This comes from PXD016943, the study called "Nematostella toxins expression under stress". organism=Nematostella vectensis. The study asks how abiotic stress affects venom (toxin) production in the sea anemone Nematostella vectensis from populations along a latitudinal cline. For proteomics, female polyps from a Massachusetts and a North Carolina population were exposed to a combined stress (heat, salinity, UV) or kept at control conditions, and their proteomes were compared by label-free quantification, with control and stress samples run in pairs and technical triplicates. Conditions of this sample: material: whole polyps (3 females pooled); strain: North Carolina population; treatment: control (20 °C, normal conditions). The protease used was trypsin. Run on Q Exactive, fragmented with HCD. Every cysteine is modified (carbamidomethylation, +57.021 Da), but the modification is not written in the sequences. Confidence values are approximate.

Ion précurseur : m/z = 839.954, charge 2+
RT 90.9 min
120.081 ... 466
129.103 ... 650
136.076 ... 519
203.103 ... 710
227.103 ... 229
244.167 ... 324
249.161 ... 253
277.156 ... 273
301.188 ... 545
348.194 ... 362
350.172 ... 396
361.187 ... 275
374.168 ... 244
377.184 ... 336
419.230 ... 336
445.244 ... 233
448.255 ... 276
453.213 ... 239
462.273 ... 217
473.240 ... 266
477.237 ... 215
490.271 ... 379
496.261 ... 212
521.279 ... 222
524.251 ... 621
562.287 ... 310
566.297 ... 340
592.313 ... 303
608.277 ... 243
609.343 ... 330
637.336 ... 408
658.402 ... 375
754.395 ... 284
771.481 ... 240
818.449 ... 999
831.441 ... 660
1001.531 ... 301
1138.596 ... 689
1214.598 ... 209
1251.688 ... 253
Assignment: [Carbamyl]-KANALHDDLPLFGPK - 55%; or K[Carbamyl]ANALHDDLPLFGPK - 5%; or anything else - 40%
Fragment matches under the best match: {"y2": 244.167, "y3": 301.188, "y4": 448.255, "y6": 658.402, "y7": 771.481, "y9": 1001.531, "y10": 1138.596, "y11": 1251.688, "y14++": 754.395, "y1-H2O": 129.103, "b11-NH3": 1214.598, "p-NH3++": 831.441, "immonium F": 120.081}